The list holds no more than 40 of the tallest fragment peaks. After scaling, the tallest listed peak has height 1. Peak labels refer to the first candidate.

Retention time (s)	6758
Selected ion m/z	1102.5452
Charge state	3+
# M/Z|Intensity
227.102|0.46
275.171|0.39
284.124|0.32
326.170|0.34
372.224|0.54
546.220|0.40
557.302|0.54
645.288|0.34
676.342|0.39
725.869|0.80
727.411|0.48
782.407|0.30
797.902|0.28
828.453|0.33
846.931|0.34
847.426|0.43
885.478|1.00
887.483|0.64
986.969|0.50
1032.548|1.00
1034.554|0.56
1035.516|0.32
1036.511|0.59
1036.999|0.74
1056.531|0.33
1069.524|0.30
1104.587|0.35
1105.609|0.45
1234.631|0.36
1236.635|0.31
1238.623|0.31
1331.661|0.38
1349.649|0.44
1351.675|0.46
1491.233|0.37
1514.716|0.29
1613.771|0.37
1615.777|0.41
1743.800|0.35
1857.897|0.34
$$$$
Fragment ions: y3 (275.171), int(PEG) (284.124), b3 (326.170), int(PEGFD) (546.220), b6 (645.288), b14 2+ (725.869), b15 2+ (782.407), b16 2+ (846.931), b16 2+ isotope (847.426), y10 (887.483), y11 (1034.554), b10 (1056.531), y31 3+ (1069.524), y12 (1105.609), y13-H2O (1234.631), y24 2+ (1238.623), y14-H2O (1331.661), y14 (1349.649), y16 (1613.771)
Interpretation: VPEGFDANLIVSHALETYD[Dehydrated]M[Oxidation]AFGTGLGQVAGK, probability 0.40; else another sequence or form, probability 0.60

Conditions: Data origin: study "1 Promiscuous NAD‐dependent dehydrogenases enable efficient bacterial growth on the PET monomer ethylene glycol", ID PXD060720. organism=Paracoccus denitrificans SD1. Conditions of this sample: material: cells. Protein cleavage by trypsin. MS instrument: Orbitrap Exploris 480 | fragmentation: HCD.